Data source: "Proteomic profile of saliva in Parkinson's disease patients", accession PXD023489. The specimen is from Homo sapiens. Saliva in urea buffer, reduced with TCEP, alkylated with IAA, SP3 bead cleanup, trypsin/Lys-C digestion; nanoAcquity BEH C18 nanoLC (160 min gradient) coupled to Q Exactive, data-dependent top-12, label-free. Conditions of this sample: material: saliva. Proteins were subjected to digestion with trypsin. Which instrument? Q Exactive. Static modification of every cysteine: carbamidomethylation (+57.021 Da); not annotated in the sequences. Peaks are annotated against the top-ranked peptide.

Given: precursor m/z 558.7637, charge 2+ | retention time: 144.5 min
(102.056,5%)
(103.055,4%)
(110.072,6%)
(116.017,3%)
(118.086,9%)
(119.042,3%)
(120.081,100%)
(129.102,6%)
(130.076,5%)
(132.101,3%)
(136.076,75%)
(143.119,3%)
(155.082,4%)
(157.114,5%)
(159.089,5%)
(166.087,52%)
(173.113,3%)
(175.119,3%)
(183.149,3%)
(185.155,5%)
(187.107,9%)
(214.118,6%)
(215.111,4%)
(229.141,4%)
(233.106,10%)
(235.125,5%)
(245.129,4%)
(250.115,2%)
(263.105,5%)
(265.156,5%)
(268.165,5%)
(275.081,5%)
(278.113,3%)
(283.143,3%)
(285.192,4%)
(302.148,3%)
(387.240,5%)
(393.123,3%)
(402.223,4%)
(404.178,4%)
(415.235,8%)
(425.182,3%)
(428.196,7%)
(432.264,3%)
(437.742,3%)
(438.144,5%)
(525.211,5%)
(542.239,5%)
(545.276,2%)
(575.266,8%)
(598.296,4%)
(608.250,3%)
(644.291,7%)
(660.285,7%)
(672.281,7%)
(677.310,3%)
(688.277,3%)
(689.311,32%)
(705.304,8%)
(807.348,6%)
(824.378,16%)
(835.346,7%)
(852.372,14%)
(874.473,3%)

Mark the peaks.
166.087 -> y1 | 265.156 -> y2 | 245.129 -> b2 | 302.148 -> b3 | 415.235 -> b4 | 575.266 -> b5 | 689.311 -> b6 | 852.372 -> b7 | 672.281 -> b6-NH3 | 835.346 -> b7-NH3 | 387.240 -> a4 | 824.378 -> a7 | 155.082 -> internal-PG | 268.165 -> internal-PGL | 275.081 -> internal-CN | 278.113 -> internal-NY | 428.196 -> internal-PGLC | 438.144 -> internal-CNY | 542.239 -> internal-PGLCN | 705.304 -> internal-PGLCNY | 120.081 -> imm F | 136.076 -> imm Y

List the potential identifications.
FPGLCNYVF
How sure: confident, 99%

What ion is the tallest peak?
m/z 120.081 is labelled imm F, which refers to the immonium ion of phenylalanine.

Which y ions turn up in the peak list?
y1 and y2.

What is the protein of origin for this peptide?
Mucin-5AC (MUC5AC, P98088), residues 99 to 107 (other genes whose proteins hold it: 1).